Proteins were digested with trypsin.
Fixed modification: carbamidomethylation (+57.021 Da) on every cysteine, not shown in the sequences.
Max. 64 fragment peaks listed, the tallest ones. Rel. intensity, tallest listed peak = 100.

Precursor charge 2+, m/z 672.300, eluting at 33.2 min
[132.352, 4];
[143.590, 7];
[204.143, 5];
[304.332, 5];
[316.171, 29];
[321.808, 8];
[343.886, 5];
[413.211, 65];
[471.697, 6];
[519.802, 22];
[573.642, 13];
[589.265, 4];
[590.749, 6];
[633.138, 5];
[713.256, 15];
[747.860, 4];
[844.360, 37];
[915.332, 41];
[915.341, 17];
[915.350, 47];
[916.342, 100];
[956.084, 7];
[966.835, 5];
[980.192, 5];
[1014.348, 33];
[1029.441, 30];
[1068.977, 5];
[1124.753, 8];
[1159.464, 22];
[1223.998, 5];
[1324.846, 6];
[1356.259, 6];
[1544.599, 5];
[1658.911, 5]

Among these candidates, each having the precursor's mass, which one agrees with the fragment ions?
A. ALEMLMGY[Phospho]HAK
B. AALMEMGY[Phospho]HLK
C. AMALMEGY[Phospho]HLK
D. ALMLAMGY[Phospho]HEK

Final answer: D, ALMLAMGY[Phospho]HEK. Match counts for b and y ions: 1 for A, 0 for B, 0 for C and 5 for D.

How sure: 99%
Peak annotations: y3+ = 413.211, b3+ = 316.171, y9+ = 1159.464, y7+ = 915.341, y5+ = 713.256